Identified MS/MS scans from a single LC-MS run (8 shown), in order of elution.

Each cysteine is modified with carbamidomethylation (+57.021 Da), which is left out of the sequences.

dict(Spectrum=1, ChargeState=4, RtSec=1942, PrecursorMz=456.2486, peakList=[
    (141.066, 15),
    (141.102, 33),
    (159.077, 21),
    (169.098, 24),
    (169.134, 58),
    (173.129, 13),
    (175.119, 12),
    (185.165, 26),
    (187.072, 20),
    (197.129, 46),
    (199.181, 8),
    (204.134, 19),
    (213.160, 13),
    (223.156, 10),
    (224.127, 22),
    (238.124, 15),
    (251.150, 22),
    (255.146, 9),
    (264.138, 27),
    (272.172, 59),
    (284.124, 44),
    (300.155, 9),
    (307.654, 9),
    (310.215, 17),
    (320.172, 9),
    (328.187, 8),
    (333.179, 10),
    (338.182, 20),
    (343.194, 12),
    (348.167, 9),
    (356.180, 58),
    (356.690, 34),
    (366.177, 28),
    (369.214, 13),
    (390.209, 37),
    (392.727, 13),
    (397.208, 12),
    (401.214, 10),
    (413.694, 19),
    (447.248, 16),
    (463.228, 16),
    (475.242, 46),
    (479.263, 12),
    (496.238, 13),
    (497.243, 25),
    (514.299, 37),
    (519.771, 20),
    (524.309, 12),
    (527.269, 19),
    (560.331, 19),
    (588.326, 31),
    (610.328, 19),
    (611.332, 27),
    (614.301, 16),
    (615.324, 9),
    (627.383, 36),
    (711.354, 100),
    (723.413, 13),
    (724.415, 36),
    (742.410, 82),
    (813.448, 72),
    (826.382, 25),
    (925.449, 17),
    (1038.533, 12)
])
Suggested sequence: HLSHLPVIVDPSHGTGR
Posterior probability: 99%
Chemical formula: C80H128N26O23; Precursor error: +0.4 ppm; Share of listed intensity explained: 41%; Bond coverage: 13 of 16; Neutral mass: 1820.965 Da
Peak annotations: [(711.35, "y(7)"), (356.18, "y(7)++"), (475.24, "b(4)"), (390.21, "y(4)"), (588.33, "b(5)"), (264.14, "y(5)++"), (826.38, "y(8)"), (251.15, "b(2)"), (338.18, "b(3)"), (519.77, "y(10)++"), (413.69, "y(8)++"), (527.27, "y(5)"), (560.33, "a(5)"), (310.22, "internal LPV"), (925.45, "y(9)"), (614.30, "y(6)"), (447.25, "a(4)"), (463.23, "y(9)++"), (238.12, "b(4)++"), (392.73, "b(7)++"), (524.31, "internal PVIVD"), (343.19, "b(6)++"), (1038.53, "y(10)"), (175.12, "y(1)"), (223.16, "a(2)"), (320.17, "b(3)-H2O"), (307.65, "y(6)++"), (328.19, "internal IVD")]

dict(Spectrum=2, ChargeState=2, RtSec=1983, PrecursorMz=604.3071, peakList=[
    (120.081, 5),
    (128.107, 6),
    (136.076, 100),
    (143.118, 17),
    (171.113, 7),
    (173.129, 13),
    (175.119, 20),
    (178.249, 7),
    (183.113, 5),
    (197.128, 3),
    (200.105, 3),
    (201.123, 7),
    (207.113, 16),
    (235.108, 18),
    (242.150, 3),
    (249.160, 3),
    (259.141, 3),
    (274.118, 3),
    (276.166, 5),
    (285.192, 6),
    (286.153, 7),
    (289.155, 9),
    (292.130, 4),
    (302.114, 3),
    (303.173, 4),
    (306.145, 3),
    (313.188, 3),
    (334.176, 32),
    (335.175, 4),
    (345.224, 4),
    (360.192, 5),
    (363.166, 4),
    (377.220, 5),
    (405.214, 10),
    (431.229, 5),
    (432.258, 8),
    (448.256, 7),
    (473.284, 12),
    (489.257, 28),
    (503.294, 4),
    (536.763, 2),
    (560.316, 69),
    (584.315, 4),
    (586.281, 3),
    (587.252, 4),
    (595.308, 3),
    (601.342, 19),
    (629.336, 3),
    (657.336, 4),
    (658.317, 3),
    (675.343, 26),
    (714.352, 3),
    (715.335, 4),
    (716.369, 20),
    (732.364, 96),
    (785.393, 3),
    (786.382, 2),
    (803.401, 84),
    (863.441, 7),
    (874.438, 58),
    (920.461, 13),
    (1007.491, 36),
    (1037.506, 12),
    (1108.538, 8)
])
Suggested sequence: GLYAAGDGAGVTR
Posterior probability: 99%
Chemical formula: C51H82N16O18; Precursor error: +0.3 ppm; Share of listed intensity explained: 69%; Bond coverage: 10 of 12; Neutral mass: 1206.600 Da
Peak annotations: [(136.08, "Imm-Y"), (732.36, "y(8)"), (803.40, "y(9)"), (560.32, "y(6)"), (874.44, "y(10)"), (334.18, "b(3)"), (675.34, "y(7)"), (175.12, "y(1)"), (235.11, "internal YA"), (143.12, "a(2)"), (207.11, "internal YA-CO"), (1037.51, "y(11)"), (405.21, "b(4)"), (432.26, "y(4)"), (171.11, "b(2)"), (276.17, "y(2)"), (377.22, "a(4)"), (503.29, "y(5)"), (715.34, "y(8)-NH3"), (363.17, "internal YAAG"), (657.34, "y(7)-H2O"), (658.32, "y(7)-NH3"), (259.14, "y(2)-NH3"), (595.31, "p-H2O++"), (785.39, "y(9)-H2O"), (200.11, "internal AAG"), (306.15, "internal YAA"), (714.35, "y(8)-H2O"), (786.38, "y(9)-NH3")]
Another precursor seems to contribute: VTSGFDQGAGIR (2+, m/z 604.31): b(2) 201.12, y(3) 345.22, y(5) 473.28, y(6) 601.34, y(7) 716.37, y(8) 863.44, y(9) 920.46, y(10) 1007.49, y(11) 1108.54

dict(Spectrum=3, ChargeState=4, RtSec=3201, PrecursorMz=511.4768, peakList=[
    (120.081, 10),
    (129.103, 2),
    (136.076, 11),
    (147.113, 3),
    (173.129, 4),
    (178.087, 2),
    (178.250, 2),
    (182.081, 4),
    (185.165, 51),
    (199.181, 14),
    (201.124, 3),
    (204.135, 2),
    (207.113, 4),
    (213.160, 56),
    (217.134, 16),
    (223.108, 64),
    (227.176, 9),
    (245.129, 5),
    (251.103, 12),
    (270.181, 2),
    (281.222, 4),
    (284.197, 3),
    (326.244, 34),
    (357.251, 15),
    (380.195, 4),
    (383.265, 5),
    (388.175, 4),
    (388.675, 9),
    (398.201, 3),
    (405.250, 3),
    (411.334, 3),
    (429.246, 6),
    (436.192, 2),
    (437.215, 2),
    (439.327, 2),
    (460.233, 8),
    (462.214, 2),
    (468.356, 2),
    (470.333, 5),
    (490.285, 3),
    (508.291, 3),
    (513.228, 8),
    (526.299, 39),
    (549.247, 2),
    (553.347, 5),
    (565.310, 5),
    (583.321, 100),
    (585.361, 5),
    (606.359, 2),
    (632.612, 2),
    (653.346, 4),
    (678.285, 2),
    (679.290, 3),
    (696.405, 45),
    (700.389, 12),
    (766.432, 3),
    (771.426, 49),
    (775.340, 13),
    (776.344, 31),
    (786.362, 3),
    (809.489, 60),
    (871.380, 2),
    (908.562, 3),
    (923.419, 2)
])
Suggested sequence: FPGLHGM(ox)FDPEDSHPGMR
Posterior probability: 90%
Chemical formula: C89H127N25O27S2; Precursor error: +0.3 ppm; Share of listed intensity explained: 7%; Bond coverage: 5 of 17; Neutral mass: 2041.878 Da
Peak annotations: [(217.13, "a(2)"), (120.08, "Imm-F"), (460.23, "y(4)"), (513.23, "y(9)++"), (245.13, "b(2)"), (436.19, "y(15)++++"), (871.38, "y(15)++"), (549.25, "b(10)-H2O++"), (632.61, "y(17)+++")]
Another precursor seems to contribute: LVLLGPPGAGK (2+, m/z 511.32): y(1) 147.11, y(2) 204.14, b(2) 213.16, b(3) 326.24, y(5) 429.25, b(4) 439.33, y(6) 526.30, y(7) 583.32, y(8) 696.41, y(9) 809.49, y(10) 908.56

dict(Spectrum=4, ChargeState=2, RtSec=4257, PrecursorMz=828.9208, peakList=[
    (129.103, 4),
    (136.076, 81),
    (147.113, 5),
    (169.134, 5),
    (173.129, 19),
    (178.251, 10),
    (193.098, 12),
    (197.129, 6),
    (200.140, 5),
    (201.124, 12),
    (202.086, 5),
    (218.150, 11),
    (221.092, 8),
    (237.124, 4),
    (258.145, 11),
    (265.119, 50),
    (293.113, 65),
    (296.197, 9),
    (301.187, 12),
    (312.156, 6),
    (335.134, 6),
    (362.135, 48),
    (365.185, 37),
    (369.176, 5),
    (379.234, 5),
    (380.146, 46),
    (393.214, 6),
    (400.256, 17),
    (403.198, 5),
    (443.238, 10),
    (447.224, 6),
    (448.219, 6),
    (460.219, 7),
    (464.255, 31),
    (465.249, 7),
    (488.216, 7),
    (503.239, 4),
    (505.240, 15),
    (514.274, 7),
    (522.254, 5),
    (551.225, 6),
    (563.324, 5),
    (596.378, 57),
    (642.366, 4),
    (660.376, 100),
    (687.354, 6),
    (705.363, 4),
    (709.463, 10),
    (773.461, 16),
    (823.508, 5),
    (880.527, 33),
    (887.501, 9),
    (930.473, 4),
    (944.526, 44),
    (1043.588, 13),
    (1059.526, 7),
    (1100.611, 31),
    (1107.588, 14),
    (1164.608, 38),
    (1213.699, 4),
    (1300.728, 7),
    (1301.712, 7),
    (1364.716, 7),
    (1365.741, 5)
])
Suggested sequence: YESLGYGNLPVVM(ox)AK
Posterior probability: 99%
Chemical formula: C75H117N17O23S; Precursor error: +2.5 ppm; Share of listed intensity explained: 85%; Bond coverage: 13 of 14; Neutral mass: 1655.827 Da
Peak annotations: [(660.38, "y(6)"), (136.08, "Imm-Y"), (293.11, "b(2)"), (596.38, "y(6)-CH4SO"), (265.12, "a(2)"), (362.14, "b(3)-H2O"), (380.15, "b(3)"), (944.53, "y(9)"), (1164.61, "y(11)"), (365.19, "y(3)"), (880.53, "y(9)-CH4SO"), (1100.61, "y(11)-CH4SO"), (464.26, "y(4)"), (400.26, "y(4)-CH4SO"), (773.46, "y(7)"), (1107.59, "y(10)"), (1043.59, "y(10)-CH4SO"), (301.19, "y(3)-CH4SO"), (201.12, "y(2)-NH3"), (193.10, "internal GY-CO"), (218.15, "y(2)"), (258.15, "internal SLG"), (709.46, "y(7)-CH4SO"), (296.20, "internal PVV"), (887.50, "y(8)"), (221.09, "internal GY"), (514.27, "internal PVVM(ox)A"), (1300.73, "y(13)-CH4SO"), (1364.72, "y(13)"), (448.22, "internal YGNL"), (197.13, "internal PV"), (447.22, "y(4)-NH3"), (335.13, "internal YGN"), (147.11, "y(1)"), (823.51, "y(8)-CH4SO"), (200.14, "y(2)-H2O"), (563.32, "y(5)"), (169.13, "internal PV-CO"), (129.10, "y(1)-H2O"), (1213.70, "y(12)-CH4SO")]

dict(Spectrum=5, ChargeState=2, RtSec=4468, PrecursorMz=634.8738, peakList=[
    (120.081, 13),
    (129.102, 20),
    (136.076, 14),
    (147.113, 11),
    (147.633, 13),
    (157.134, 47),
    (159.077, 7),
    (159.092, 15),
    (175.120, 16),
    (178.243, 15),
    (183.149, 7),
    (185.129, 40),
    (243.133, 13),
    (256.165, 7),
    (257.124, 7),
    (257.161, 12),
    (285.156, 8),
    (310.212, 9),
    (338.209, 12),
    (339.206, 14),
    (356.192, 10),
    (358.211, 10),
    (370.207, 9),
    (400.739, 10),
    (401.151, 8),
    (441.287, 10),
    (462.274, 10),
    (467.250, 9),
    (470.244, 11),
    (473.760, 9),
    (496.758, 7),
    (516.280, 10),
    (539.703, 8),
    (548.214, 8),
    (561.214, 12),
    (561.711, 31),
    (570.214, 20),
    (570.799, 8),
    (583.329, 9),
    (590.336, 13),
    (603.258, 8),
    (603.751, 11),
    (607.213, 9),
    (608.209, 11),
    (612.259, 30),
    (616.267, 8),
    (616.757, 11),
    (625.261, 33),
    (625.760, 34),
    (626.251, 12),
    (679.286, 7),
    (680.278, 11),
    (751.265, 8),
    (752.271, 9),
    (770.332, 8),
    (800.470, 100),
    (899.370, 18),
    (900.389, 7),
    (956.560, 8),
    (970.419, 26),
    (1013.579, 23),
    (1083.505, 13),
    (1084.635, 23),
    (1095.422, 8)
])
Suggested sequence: ALAGGVPIGAMLAK
Posterior probability: 99%
Chemical formula: C57H101N15O15S; Precursor error: +0.6 ppm; Share of listed intensity explained: 38%; Bond coverage: 8 of 13; Neutral mass: 1267.733 Da
Peak annotations: [(800.47, "y(8)"), (157.13, "a(2)"), (185.13, "b(2)"), (1084.64, "y(12)"), (1013.58, "y(11)"), (129.10, "y(1)-H2O"), (590.34, "y(6)"), (147.11, "y(1)"), (470.24, "internal PIGAM"), (462.27, "y(4)"), (400.74, "y(8)++"), (516.28, "y(5)-NH3"), (583.33, "internal PIGAML"), (310.21, "internal VPI"), (370.21, "b(5)"), (285.16, "internal AGGV"), (956.56, "y(10)"), (256.17, "b(3)")]

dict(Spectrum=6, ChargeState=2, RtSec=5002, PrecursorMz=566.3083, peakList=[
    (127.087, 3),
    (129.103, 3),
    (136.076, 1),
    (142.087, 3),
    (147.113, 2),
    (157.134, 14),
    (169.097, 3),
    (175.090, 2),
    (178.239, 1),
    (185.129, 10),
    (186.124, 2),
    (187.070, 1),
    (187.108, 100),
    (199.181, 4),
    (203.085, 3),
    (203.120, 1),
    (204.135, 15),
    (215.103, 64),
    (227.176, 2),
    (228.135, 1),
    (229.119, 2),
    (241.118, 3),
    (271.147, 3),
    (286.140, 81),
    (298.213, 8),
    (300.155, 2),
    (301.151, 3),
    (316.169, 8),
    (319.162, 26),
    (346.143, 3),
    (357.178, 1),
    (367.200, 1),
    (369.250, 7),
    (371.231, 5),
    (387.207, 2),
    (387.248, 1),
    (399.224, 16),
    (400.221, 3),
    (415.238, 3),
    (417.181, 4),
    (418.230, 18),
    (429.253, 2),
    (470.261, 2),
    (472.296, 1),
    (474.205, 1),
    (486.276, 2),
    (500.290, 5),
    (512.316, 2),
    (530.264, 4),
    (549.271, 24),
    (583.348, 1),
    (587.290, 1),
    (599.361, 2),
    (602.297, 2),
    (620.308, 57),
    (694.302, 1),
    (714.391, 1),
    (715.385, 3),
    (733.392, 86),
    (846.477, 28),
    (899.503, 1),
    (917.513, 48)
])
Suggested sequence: DVAIIAMVDGK
Posterior probability: 99%
Chemical formula: C49H86N12O16S; Precursor error: +1.3 ppm; Share of listed intensity explained: 93%; Bond coverage: 9 of 10; Neutral mass: 1130.602 Da
Peak annotations: [(187.11, "a(2)"), (733.39, "y(7)"), (286.14, "b(3)"), (215.10, "b(2)"), (620.31, "y(6)"), (917.51, "y(9)"), (846.48, "y(8)"), (319.16, "y(3)"), (549.27, "y(5)"), (418.23, "y(4)"), (399.22, "b(4)"), (204.14, "y(2)"), (157.13, "internal AI-CO"), (185.13, "internal AI"), (298.21, "internal AII"), (316.17, "internal IAM"), (369.25, "internal AIIA"), (371.23, "a(4)"), (417.18, "internal AMVD"), (199.18, "internal II-CO"), (346.14, "internal MVD"), (203.09, "internal AM"), (415.24, "internal IAMV"), (400.22, "y(4)-H2O"), (129.10, "y(1)-H2O"), (715.39, "y(7)-H2O"), (301.15, "y(3)-H2O"), (602.30, "y(6)-H2O"), (147.11, "y(1)"), (227.18, "internal II"), (175.09, "internal AM-CO"), (429.25, "internal IIAM"), (186.12, "y(2)-H2O"), (367.20, "y(7)++"), (714.39, "b(7)"), (583.35, "b(6)"), (899.50, "y(9)-H2O")]

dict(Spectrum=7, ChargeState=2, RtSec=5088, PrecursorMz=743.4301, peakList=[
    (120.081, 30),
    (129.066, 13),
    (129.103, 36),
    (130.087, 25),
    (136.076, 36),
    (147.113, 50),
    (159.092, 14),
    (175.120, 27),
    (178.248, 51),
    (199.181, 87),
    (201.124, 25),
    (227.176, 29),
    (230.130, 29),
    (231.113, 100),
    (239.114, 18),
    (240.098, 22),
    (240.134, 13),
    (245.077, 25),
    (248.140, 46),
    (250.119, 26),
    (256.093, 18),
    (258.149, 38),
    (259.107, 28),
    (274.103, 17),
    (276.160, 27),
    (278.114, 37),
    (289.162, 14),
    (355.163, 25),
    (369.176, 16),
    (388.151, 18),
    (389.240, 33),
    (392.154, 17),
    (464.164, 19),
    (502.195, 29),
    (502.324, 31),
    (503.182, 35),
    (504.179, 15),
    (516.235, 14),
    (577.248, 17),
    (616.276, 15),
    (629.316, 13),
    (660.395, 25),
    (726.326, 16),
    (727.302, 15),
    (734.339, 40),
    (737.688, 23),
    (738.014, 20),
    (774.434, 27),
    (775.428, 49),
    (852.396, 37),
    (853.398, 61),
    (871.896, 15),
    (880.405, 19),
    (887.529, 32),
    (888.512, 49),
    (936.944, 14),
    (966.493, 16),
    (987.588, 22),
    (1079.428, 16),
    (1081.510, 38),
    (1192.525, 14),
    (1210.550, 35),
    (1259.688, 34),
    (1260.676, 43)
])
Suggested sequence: LLDGTVINSAELLK
Posterior probability: 90%
Chemical formula: C66H116N16O22; Precursor error: +0.4 ppm; Share of listed intensity explained: 20%; Bond coverage: 6 of 13; Neutral mass: 1484.846 Da
Peak annotations: [(199.18, "a(2)"), (147.11, "y(1)"), (129.10, "y(1)-H2O"), (1259.69, "y(12)"), (887.53, "y(8)"), (502.32, "y(4)"), (227.18, "b(2)"), (774.43, "y(7)"), (130.09, "y(1)-NH3"), (660.40, "y(6)")]

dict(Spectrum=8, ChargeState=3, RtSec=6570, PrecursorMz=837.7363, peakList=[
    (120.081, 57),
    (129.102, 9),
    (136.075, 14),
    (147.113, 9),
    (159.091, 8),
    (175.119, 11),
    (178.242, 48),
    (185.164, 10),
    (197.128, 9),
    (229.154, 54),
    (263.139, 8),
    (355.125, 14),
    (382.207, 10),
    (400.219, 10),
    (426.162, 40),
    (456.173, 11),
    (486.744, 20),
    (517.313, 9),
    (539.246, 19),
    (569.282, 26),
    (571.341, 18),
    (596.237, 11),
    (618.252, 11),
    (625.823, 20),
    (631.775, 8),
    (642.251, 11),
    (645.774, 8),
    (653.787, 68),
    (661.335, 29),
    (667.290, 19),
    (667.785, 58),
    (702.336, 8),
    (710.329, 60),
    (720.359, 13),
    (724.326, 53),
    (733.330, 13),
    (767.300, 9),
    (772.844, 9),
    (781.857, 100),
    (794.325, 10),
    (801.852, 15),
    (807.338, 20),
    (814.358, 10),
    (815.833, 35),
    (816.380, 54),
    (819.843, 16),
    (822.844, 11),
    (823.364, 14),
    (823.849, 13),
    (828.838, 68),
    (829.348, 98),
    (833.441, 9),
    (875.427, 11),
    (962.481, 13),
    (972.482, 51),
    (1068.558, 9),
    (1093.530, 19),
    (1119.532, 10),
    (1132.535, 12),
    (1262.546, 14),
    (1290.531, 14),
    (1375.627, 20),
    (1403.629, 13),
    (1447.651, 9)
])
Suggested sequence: IGGTALVENSMDGFFPDNEWIAK
Posterior probability: 90%
Chemical formula: C113H167N27O36S; Precursor error: +3.3 ppm; Share of listed intensity explained: 14%; Bond coverage: 5 of 22; Neutral mass: 2510.187 Da
Peak annotations: [(120.08, "Imm-F"), (972.48, "y(8)"), (1375.63, "b(14)-NH3"), (486.74, "y(8)++"), (875.43, "y(7)"), (400.22, "b(5)"), (382.21, "b(5)-H2O"), (129.10, "y(1)-H2O"), (517.31, "y(4)"), (147.11, "y(1)"), (159.09, "Imm-W")]

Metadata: The sample analysed here came from Moorella thermoacetica ATCC 39073. The sample: strain: ATCC 39073. Cleaved with trypsin. How were the spectra acquired? On Orbitrap Fusion Lumos, using HCD.